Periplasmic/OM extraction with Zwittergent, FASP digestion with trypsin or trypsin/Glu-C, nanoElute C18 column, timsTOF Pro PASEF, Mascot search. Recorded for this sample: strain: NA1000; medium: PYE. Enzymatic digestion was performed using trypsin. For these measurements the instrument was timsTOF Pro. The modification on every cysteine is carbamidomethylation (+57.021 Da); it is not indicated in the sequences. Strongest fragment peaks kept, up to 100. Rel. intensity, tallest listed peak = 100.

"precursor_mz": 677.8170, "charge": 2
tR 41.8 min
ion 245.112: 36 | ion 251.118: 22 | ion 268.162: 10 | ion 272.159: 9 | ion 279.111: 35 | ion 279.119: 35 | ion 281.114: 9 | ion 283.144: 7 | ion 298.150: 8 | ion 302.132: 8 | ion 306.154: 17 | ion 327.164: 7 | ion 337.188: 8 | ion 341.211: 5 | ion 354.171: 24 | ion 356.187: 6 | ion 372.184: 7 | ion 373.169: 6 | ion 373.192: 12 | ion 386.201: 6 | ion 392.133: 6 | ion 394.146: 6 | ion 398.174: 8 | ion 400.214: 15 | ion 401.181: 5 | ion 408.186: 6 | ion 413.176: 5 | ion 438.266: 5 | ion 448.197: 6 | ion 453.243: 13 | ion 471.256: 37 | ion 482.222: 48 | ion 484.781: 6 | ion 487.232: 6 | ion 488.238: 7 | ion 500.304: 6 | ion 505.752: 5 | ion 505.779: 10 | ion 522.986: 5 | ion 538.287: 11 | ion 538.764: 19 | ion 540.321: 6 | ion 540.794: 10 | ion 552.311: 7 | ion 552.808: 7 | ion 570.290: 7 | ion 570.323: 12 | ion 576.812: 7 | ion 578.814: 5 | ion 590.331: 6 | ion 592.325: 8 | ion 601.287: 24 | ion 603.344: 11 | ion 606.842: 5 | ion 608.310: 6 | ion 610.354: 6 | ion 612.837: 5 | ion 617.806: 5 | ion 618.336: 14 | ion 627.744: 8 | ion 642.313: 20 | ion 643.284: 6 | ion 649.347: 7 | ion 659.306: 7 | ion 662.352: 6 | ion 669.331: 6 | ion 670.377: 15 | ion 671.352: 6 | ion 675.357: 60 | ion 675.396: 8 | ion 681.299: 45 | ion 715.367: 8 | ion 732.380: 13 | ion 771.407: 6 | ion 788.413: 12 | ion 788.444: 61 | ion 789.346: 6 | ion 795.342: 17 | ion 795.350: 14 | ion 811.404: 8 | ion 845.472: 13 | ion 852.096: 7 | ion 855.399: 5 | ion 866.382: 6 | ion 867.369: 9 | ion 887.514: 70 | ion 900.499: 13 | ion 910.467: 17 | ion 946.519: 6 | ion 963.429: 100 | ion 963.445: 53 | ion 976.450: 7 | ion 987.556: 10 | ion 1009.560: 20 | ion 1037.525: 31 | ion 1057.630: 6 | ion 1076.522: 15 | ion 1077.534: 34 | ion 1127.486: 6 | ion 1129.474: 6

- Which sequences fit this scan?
  1. MFLPANPYDMR (99%)

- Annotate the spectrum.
  251.118,a2
279.119,b2
306.154,y2
398.174,y6²⁺
482.222,y8²⁺
538.764,y9²⁺
681.299,y5
795.342,y6
866.382,y7
963.429,y8
1076.522,y9